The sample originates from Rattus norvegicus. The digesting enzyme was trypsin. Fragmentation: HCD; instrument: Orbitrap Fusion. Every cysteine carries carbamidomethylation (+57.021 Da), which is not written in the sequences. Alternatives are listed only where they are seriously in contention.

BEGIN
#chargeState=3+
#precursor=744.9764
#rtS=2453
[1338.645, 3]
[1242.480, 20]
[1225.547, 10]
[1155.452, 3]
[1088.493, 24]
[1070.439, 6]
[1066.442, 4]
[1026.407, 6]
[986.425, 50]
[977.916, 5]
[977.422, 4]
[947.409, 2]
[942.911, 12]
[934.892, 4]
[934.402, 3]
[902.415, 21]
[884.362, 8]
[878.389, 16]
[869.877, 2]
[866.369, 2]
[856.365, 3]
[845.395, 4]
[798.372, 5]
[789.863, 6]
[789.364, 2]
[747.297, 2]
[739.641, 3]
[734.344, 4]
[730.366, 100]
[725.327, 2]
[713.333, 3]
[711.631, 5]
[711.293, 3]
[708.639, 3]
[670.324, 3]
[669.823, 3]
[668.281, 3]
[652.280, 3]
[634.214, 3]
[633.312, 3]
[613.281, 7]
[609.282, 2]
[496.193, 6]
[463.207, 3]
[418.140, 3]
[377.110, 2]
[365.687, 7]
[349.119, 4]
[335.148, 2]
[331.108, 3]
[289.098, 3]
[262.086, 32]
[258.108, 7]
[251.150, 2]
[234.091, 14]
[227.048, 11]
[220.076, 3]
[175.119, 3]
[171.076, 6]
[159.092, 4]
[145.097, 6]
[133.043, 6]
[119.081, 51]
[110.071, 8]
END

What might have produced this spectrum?
- TCSECQELHWGDPGLQCR (99%)

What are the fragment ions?
y1 175.12; y2 335.15; y3 463.21; y5 633.31; y6 730.37; y6^2 365.69; y7 845.40; y8 902.42; y9 1088.49; y10 1225.55; y10^2 613.28; y11 1338.65; y11^2 669.82; y12^2 734.34; y13^2 798.37; y14^2 878.39; y15^2 942.91; y16^2 986.43; y17^2 1066.44; y17^3 711.29; b2 262.09; b3 349.12; y13-18^2 789.36; y13-17^2 789.86; y14-17^2 869.88; y15-17^2 934.40; y16-18^2 977.42; y16-17^2 977.92; b3-18 331.11; a2 234.09; internal-LH 251.15; internal-QE 258.11; internal-CQ 289.10; internal-CSE 377.11; internal-ECQ 418.14; internal-HWGD 496.19; imm(H) 110.07; imm(C(cam)) 133.04; imm(W) 159.09; y11^2+i 670.32; y17^3+i 711.63